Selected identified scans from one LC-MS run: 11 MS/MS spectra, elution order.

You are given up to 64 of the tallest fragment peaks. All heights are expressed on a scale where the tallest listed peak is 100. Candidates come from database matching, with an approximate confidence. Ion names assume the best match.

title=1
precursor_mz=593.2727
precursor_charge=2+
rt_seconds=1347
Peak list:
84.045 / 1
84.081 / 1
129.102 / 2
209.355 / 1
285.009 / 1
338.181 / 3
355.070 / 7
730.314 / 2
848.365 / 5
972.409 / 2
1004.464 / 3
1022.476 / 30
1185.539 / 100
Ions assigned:
  338.181 y2 +RY
  730.314 y6
  972.409 y8 +NQ
  848.365 b8
  1004.464 b9 +R
  1185.539 precursor
  84.045 Q-NH3 immonium
Sequences that fit:
#1 GRNQGGYDRY - 90%

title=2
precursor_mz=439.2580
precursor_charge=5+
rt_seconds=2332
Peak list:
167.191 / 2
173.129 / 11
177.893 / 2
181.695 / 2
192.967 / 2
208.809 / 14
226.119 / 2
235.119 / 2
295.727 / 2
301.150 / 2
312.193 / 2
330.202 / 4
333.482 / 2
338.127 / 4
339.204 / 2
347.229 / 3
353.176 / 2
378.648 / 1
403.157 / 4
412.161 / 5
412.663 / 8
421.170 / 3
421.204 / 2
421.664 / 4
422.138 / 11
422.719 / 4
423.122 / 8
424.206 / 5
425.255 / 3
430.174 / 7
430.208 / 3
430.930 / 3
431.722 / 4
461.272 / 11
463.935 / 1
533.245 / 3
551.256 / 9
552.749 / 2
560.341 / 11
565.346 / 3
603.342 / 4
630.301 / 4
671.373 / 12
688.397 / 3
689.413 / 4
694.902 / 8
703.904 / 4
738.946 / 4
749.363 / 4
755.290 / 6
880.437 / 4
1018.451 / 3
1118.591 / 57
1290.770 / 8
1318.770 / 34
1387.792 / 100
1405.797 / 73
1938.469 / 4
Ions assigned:
  347.229 y3 +SIK
  461.272 y4 +N
  560.341 y5 +V
  688.397 y6 +Q
  603.342 b11++
  1318.770 b12 +I
  1405.797 b13 +S
  330.202 y3-NH3
  671.373 y6-NH3
  1387.792 b13-H2O
  1290.770 a12
  301.150 internal-VNS
Sequences that fit:
#1 KKKRGSYRGGSISVQVNSIK - 90%

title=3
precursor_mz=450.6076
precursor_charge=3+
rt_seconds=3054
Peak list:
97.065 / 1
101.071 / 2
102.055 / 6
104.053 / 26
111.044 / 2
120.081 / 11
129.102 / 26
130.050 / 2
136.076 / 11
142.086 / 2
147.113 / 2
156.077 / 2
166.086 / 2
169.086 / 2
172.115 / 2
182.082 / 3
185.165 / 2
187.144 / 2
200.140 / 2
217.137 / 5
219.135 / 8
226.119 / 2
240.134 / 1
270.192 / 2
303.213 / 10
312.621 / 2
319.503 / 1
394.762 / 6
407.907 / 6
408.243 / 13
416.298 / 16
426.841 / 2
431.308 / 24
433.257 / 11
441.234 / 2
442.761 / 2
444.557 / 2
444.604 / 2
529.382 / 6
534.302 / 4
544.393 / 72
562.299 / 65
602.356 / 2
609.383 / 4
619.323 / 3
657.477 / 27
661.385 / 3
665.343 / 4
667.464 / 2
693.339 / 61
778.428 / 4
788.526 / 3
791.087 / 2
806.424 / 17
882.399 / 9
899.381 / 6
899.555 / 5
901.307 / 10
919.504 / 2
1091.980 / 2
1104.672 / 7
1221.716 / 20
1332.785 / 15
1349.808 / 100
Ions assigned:
  147.113 y1 +K
  303.213 y2 +R
  431.308 y3 +K
  544.393 y4 +L
  657.477 y5 +I
  394.762 y6++ +M
  270.192 b2 +RL
  433.257 b3 +Y
  562.299 b4 +E
  693.339 b5 +M
  806.424 b6 +I
  919.504 b7 +L
  602.356 b9++ +KR
  129.102 y1-H2O
  899.555 y7-H2O
  534.302 a4
  665.343 a5
  778.428 a6
  444.604 precursor-H2O+++
  1349.808 precursor
  102.055 E immonium
  104.053 M immonium
  136.076 Y immonium
Sequences that fit:
#1 RLYEMILKRK - 99%

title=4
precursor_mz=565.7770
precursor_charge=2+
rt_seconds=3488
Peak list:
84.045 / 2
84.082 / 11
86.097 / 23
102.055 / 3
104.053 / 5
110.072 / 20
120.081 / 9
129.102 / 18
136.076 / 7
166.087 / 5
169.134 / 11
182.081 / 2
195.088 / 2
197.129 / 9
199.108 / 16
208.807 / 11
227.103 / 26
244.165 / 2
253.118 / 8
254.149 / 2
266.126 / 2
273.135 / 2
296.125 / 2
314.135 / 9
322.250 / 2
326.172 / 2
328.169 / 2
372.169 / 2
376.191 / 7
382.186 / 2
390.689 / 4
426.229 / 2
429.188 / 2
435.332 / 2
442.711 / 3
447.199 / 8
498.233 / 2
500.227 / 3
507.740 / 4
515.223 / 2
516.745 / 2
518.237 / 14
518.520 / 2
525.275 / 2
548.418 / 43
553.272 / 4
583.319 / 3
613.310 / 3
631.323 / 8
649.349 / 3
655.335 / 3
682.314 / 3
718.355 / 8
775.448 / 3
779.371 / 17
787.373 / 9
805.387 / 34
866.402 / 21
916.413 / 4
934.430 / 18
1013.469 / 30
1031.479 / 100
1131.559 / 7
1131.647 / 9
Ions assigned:
  166.087 y1 +F
  253.118 y2 +S
  447.199 y4 +GH
  518.237 y5 +A
  631.323 y6 +L
  718.355 y7 +S
  805.387 y8 +S
  934.430 y9 +E
  1031.479 y10 +P
  197.129 b2 +VP
  326.172 b3 +E
  372.169 y3-H2O
  429.188 y4-H2O
  787.373 y8-H2O
  916.413 y9-H2O
  1013.469 y10-H2O
  169.134 a2
  195.088 internal-GH
  199.108 internal-PE-CO
  227.103 internal-PE
  266.126 internal-AGH
  296.125 internal-PES-H2O
  314.135 internal-PES
  84.045 E-H2O immonium
  86.097 L/I immonium
  102.055 E immonium
  110.072 H immonium
  120.081 F immonium
Sequences that fit:
#1 VPESSLAGHSF - 99%

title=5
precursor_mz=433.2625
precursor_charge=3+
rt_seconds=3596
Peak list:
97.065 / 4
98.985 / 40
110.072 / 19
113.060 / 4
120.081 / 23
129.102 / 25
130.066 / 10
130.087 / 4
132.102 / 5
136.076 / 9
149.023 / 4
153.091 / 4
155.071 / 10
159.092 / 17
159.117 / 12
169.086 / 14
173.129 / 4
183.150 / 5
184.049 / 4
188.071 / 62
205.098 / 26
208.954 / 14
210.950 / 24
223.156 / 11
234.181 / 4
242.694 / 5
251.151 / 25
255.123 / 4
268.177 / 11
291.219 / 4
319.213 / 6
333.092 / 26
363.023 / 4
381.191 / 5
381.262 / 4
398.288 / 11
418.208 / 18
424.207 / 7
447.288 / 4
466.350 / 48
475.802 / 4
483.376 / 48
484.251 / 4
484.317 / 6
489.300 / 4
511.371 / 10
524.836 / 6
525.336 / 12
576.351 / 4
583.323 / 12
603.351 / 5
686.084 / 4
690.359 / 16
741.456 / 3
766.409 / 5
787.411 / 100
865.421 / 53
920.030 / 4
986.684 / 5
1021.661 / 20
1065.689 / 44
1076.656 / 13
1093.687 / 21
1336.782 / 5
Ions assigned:
  205.098 y1 +W
  690.359 y5
  787.411 y6 +P
  398.288 b3 +KRL
  511.371 b4 +I
  447.288 b7++ +PER
  1093.687 b9 +TV
  268.177 b2-NH3
  381.262 b3-NH3
  489.300 b8-NH3++
  1076.656 b9-NH3
  483.376 a4
  1065.689 a9
  484.251 internal-PERT
  583.323 internal-PERTV
  159.092 W immonium
Sequences that fit:
#1 KRLIPERTVW - 99%

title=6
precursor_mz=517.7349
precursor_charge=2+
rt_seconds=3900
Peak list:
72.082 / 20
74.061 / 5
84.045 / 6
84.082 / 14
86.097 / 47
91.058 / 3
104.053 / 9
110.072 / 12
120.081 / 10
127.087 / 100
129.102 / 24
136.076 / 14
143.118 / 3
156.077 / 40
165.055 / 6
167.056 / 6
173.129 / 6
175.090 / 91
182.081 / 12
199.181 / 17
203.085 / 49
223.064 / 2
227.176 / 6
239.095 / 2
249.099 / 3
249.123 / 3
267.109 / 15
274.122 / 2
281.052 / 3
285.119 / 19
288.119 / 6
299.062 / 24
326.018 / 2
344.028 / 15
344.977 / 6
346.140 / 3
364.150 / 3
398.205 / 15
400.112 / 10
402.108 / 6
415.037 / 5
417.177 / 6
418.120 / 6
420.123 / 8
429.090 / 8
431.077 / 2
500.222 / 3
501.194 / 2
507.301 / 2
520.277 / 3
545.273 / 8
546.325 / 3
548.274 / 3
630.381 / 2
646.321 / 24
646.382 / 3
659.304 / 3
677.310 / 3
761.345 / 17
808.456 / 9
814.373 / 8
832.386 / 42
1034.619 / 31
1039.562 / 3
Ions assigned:
  156.077 y1 +H
  285.119 y2 +E
  398.205 y3 +L
  545.273 y4 +F
  646.321 y5 +T
  761.345 y6 +D
  832.386 y7 +A
  203.085 b2 +AM
  274.122 b3 +A
  267.109 y2-H2O
  814.373 y7-H2O
  175.090 a2
  249.123 internal-TF
  288.119 internal-ADT
  346.140 internal-DTF-H2O
  364.150 internal-DTF
  74.061 T immonium
  84.045 E-H2O immonium
  86.097 L/I immonium
  104.053 M immonium
  110.072 H immonium
  120.081 F immonium
Sequences that fit:
#1 AMADTFLEH - 99%

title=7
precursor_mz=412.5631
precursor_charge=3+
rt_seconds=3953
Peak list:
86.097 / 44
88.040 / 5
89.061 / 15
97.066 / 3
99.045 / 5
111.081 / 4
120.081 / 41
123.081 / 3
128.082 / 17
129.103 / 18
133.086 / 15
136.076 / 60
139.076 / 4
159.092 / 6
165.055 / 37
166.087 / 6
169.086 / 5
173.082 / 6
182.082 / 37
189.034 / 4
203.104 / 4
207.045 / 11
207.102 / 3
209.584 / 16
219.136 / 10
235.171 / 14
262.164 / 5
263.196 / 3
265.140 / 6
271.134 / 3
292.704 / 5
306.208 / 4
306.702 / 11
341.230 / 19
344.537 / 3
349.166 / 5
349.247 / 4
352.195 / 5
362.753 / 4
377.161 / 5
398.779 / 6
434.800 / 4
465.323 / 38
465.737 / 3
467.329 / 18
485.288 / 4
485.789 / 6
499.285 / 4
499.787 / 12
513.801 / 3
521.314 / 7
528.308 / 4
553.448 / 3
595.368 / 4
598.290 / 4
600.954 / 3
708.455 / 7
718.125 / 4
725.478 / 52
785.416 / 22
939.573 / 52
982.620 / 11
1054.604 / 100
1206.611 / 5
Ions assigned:
  182.082 y1 +Y
  306.702 b5++
  725.478 b6 +L
  939.573 b8 +VD
  1054.604 b9 +D
  595.368 b5-NH3
  708.455 b6-NH3
  86.097 L/I immonium
  88.040 D immonium
  136.076 Y immonium
Sequences that fit:
#1 RRLSVLVDDY - 90%

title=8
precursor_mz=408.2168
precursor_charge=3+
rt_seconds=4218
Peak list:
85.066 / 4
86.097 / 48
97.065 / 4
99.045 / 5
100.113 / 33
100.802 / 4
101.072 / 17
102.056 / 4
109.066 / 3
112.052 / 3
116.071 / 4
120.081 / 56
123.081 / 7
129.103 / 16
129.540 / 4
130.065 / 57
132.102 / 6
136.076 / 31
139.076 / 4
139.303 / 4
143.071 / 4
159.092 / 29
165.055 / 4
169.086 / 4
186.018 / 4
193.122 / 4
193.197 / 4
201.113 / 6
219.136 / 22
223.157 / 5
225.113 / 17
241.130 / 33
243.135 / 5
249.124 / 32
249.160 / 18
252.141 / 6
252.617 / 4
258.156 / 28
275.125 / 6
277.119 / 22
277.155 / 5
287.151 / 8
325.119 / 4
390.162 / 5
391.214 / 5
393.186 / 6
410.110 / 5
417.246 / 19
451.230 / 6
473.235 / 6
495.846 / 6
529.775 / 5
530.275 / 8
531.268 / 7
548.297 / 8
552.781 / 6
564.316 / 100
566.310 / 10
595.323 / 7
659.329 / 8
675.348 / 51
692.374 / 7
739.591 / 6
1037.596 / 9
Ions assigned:
  132.102 y1 +L
  417.246 y3 +RE
  564.316 y4 +F
  692.374 y5 +Q
  258.156 b2 +TR
  531.268 b4 +WS
  659.329 b5 +Q
  243.135 y2-H2O
  675.348 y5-NH3
  552.781 y8-NH3++
  241.130 b2-NH3
  473.235 b7-NH3++
  86.097 L/I immonium
  101.072 Q immonium
  102.056 E immonium
  120.081 F immonium
  159.092 W immonium
Sequences that fit:
#1 TRWSQFREL - 99%

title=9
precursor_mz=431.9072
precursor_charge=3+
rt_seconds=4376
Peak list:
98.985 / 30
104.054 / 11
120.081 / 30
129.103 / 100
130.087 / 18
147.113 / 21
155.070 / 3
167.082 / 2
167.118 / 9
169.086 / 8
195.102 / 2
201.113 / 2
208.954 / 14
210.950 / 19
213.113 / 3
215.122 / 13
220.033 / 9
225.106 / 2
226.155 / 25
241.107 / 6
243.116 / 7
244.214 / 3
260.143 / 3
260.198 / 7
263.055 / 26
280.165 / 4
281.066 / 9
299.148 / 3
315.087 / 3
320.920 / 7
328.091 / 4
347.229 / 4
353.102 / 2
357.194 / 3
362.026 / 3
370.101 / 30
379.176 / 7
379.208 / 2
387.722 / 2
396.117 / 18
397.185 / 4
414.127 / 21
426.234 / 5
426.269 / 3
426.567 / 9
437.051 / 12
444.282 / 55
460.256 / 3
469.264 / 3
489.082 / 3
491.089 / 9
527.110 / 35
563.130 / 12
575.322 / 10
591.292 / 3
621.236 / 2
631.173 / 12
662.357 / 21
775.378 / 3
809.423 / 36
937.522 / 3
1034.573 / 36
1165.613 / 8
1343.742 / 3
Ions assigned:
  147.113 y1 +K
  260.198 y2 +L
  347.229 y3 +S
  444.282 y4 +P
  575.322 y5 +M
  662.357 y6 +S
  809.423 y7 +F
  937.522 y8 +K
  469.264 y8++
  1034.573 y9 +P
  1165.613 y10 +M
  260.143 b2 +KM
  357.194 b3 +P
  129.103 y1-H2O
  130.087 y1-NH3
  426.269 y4-H2O
  460.256 y8-H2O++
  243.116 b2-NH3
  426.234 precursor-NH3+++
  104.054 M immonium
  120.081 F immonium
Sequences that fit:
#1 KMPKFSMPSLK - 99%

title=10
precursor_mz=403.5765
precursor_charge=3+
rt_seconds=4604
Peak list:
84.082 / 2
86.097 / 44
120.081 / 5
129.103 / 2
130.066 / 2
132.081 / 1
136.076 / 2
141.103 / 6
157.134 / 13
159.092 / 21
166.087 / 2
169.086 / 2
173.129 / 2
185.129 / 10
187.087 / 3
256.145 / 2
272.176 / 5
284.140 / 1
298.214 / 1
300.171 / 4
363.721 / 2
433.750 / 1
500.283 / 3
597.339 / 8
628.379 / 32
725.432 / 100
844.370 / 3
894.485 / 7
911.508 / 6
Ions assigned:
  628.379 y5
  725.432 y6 +P
  911.508 y7 +W
  185.129 b2 +IA
  298.214 b3 +L
  129.103 y1-H2O
  894.485 y7-NH3
  157.134 a2
  256.145 internal-WP-CO
  272.176 internal-LW-CO
  284.140 internal-WP
  300.171 internal-LW
  84.082 K-NH3 immonium
  86.097 L/I immonium
  159.092 W immonium
Sequences that fit:
#1 IALWPPVREK - 90%

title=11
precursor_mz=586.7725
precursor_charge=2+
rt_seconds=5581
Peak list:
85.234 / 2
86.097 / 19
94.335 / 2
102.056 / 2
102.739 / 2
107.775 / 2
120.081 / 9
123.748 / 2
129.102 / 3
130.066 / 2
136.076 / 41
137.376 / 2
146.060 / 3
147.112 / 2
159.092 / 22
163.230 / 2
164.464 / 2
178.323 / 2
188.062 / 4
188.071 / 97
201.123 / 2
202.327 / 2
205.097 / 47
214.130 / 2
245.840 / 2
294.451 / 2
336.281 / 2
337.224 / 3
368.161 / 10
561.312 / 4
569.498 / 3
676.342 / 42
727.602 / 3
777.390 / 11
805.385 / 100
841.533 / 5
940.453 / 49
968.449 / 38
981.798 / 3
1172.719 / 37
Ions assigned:
  205.097 y1 +W
  368.161 y2 +Y
  214.130 b2 +GR
  561.312 b5 +ISF
  676.342 b6 +D
  805.385 b7 +E
  968.449 b8 +Y
  777.390 a7
  940.453 a8
  201.123 internal-IS
  86.097 L/I immonium
  102.056 E immonium
  120.081 F immonium
  136.076 Y immonium
  159.092 W immonium
Sequences that fit:
#1 GRISFDEYW - 99%

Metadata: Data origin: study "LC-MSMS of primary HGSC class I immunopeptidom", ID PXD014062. Organism: Homo sapiens. Conditions of this sample: material: ovarian tumor tissue; clinical group: high-grade serous ovarian carcinoma; extract: MHC class I immunoprecipitated peptides (W6/32). Protease: none. The measurements were made on Q Exactive HF.